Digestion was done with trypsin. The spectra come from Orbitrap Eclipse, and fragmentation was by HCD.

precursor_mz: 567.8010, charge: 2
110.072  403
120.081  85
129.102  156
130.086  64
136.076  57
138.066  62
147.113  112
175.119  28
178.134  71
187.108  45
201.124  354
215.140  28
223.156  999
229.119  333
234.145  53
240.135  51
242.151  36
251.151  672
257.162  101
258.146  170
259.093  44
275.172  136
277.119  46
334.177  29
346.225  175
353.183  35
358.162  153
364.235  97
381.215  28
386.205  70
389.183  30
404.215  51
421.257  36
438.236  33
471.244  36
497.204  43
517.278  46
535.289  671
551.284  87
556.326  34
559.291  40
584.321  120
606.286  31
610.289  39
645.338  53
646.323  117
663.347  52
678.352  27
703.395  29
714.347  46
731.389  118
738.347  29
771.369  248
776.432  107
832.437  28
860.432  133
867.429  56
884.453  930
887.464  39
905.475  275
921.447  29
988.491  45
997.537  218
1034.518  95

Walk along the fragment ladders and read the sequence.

Precursor m/z 567.8010 at 2+ works out to 1133.587 Da neutral mass.

y series, read from the C-terminus, starting from water plus a proton (19.018):
y1 147.113: +128.095 = K
y2 275.172: +128.059 = Q
y3 404.215: +129.043 = E
y4 551.284: +147.069 = F
y5 714.347: +163.063 = Y
y6 771.369: +57.022 = G
y7 884.453: +113.084 = L/I
y8 997.537: +113.084 = L/I
Last y ion to whole peptide (MH+): 137.06 = H

Take a proton (1.007) as the start and read the b series from the N-terminus:
b2 251.151: +250.144 = a gap that may be H + L/I (this step gives no order)
b3 364.235: +113.084 = L/I
b4 421.257: +57.022 = G
b5 584.321: +163.064 = Y
b6 731.389: +147.068 = F
b7 860.432: +129.043 = E
b8 988.491: +128.059 = Q
From the final b ion to the whole peptide (MH+ minus water): 128.09 = K

The peptide HIIGYFEQK is the match, with a theoretical mass of 1133.587 Da. Note that the steps do not separate L from I.

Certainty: high
Marked peaks: 110.072 (Imm-H), 120.081 (Imm-F), 129.102 (y1-H2O), 130.086 (y1-NH3), 136.076 (Imm-Y), 147.113 (y1), 223.156 (a2), 251.151 (b2), 257.162 (y2-H2O), 258.146 (y2-NH3), 275.172 (y2), 277.119 (int. FE), 334.177 (int. IGY), 346.225 (b3-H2O), 364.235 (b3), 386.205 (y3-H2O), 404.215 (y3), 421.257 (b4), 497.204 (int. GYFE), 551.284 (y4), 556.326 (a5), 559.291 (p-NH3^2), 584.321 (b5), 703.395 (a6), 714.347 (y5), 731.389 (b6), 771.369 (y6), 832.437 (a7), 860.432 (b7), 867.429 (y7-NH3), 884.453 (y7), 988.491 (b8), 997.537 (y8)
Probably co-isolated: VEELQPGFSK [z=2] - 229.119 (b2), 234.145 (y2), 358.162 (b3), 381.215 (y3), 438.236 (y4), 471.244 (b4), 535.289 (y5), 663.347 (y6), 776.432 (y7), 905.475 (y8), 1034.518 (y9)